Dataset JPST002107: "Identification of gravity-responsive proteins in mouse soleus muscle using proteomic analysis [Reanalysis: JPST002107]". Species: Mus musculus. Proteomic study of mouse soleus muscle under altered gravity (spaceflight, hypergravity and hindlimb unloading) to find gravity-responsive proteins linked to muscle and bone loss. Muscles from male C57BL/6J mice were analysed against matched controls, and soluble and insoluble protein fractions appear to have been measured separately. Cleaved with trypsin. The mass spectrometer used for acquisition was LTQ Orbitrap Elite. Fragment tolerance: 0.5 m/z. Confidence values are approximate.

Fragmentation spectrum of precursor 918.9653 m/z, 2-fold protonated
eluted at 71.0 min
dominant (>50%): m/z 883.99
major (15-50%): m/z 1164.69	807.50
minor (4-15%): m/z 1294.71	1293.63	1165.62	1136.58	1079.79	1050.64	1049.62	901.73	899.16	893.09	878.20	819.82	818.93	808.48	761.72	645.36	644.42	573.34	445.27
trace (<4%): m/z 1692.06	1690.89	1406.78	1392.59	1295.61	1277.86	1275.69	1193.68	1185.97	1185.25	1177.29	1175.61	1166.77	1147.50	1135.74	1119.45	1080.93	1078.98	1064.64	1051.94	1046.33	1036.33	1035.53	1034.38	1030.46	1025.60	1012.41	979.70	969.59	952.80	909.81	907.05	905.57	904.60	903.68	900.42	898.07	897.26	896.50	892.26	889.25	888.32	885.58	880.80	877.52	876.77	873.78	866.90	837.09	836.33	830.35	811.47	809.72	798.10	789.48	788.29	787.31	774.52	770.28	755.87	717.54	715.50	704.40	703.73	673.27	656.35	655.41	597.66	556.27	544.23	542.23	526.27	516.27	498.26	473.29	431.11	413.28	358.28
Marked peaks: 413.28 b4-H2O, 431.11 b4, 445.27 y3, 526.27 b5-H2O, 544.23 b5, 556.27 y4-NH3, 573.34 y4, 644.42 y5, 655.41 b6-H2O, 761.72 y12++, 770.28 b7-H2O, 788.29 b7, 807.50 y6, 808.48 y6 iso1, 818.93 y13++, 1012.41 b9-H2O, 1030.46 b9, 1049.62 y8, 1050.64 y8 iso1, 1164.69 y9, 1165.62 y9 iso1, 1293.63 y10, 1294.71 y10 iso1, 1690.89 b14, 1692.06 b14 iso1
Ranking:
* SIDDLEDELYAQK(cam)LK, probability 70%
Neutral mass: 1835.916 Da